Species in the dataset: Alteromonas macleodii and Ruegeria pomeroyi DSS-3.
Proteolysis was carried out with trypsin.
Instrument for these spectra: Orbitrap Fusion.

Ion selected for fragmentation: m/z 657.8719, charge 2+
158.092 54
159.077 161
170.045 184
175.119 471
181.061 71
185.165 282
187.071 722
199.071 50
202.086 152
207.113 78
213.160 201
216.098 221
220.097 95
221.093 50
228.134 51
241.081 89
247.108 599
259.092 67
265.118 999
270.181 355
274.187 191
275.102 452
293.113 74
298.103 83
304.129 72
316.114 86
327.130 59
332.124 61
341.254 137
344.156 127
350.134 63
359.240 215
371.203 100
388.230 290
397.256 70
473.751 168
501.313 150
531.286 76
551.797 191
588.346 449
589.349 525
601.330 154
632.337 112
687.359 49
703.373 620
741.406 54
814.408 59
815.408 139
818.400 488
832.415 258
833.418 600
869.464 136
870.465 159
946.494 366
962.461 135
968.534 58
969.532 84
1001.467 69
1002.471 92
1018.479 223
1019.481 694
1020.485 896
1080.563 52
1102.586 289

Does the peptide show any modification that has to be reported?
No, none to report.

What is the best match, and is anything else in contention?
IVGVKDATGDLAR - 99%

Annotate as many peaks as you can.
y1-NH3 (158.092), y1 (175.119), a2 (185.165), b2 (213.160), b3 (270.181), y3 (359.240), y9 2+ (473.751), y5 (531.286), y11 2+ (551.797), y12 2+ (601.330), y6 (632.337), y7 (703.373), y8 (818.400), y9 (946.494), y11 (1102.586)

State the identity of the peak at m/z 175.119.
You are looking at y1 at m/z 175.119, which corresponds to the last residue (R), charge 1+.

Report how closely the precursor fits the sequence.
Computed m/z 657.8724, giving -0.8 ppm error.

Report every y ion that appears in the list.
y1, y3, y5, y6, y7, y8, y9, y11 and y12.